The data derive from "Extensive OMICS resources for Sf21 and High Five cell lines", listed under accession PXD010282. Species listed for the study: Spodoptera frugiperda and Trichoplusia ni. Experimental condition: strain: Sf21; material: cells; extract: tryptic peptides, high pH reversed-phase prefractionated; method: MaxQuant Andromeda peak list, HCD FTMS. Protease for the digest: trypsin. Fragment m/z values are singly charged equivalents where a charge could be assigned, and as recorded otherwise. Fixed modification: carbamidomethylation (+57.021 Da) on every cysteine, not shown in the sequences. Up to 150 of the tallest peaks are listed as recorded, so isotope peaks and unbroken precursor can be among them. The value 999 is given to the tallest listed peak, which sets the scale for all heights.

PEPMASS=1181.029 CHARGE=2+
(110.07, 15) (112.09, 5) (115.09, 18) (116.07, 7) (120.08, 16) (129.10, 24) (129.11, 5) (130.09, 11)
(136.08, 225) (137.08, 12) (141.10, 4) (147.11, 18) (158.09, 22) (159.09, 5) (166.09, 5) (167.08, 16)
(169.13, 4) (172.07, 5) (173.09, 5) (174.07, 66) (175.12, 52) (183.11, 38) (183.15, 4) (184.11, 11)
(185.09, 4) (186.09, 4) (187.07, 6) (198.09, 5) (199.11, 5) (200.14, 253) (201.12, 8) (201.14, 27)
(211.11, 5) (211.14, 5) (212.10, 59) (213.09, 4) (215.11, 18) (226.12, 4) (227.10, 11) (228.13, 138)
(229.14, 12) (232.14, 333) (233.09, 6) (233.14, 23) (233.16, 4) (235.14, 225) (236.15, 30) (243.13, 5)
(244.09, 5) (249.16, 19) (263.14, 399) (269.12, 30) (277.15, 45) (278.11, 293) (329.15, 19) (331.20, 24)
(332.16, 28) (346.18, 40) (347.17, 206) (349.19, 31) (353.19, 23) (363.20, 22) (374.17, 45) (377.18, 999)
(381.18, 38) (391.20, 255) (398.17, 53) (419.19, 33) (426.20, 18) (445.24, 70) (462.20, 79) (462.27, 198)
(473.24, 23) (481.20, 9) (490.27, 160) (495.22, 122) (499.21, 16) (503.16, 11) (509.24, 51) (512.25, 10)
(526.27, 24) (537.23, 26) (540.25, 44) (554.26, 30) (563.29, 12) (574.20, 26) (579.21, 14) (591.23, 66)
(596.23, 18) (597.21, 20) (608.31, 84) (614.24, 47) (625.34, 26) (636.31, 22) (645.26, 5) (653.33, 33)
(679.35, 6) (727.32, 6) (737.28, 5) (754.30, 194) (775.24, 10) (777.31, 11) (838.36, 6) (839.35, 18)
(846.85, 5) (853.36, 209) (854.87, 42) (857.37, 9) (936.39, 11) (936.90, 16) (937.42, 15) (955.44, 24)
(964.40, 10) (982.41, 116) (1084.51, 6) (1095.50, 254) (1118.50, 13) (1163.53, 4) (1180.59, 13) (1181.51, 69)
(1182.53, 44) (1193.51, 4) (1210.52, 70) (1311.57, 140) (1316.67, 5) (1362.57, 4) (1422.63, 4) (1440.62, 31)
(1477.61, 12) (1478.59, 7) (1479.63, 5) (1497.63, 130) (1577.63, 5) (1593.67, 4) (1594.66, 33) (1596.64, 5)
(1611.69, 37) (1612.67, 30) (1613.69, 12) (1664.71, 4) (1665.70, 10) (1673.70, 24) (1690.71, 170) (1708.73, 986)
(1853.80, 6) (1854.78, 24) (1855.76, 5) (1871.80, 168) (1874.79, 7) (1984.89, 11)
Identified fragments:
175.12  y1 +R
232.14  y2 +G
347.17  y3 +D
462.20  y4 +D
591.23  y5 +E
754.30  y6 +Y
853.36  y7 +V
982.41  y8 +E
1095.50  y9 +L
1210.52  y10 +D
1311.57  y11 +T
1440.62  y12 +E
1497.63  y13 +G
1611.69  y14 +N
1708.73  y15 +P
854.87  y15(2+)
1871.80  y16 +Y
1984.89  y17 +I
263.14  b2 +VY
377.18  b3 +N
490.27  b4 +I
653.33  b5 +Y
158.09  y1-NH3
215.11  y2-NH3
737.28  y6-NH3
964.40  y8-H2O
1479.63  y13-H2O
1593.67  y14-H2O
1594.66  y14-NH3
1690.71  y15-H2O
1853.80  y16-H2O
1854.78  y16-NH3
473.24  b4-NH3
636.31  b5-NH3
235.14  a2
349.19  a3
462.27  a4
625.34  a5
172.07  internal NG
184.11  internal PN-CO
187.07  internal GE
200.14  internal NI-CO
212.10  internal PN
228.13  internal NI
243.13  internal LE
249.16  internal IY-CO
269.12  internal PNG
277.15  internal IY
278.11  internal YN
391.20  internal YNI
398.17  internal PNGE
499.21  internal PNGET
554.26  internal YNIY
614.24  internal PNGETD
112.09  imm. R-NH3
136.08  imm. Y
137.08  imm. Y iso1
201.14  internal NI-CO iso1
229.14  internal NI iso1
233.14  y2 iso1
236.15  a2 iso1
Peptide candidates:
1) VYNIYPNGETDLEVYEDDGR 99%
Monoisotopic mass: 2360.0445 Da
Intensity explained: 82%
Cleavages seen: 18 of 19
Residues the ladder does not order: V1-Y2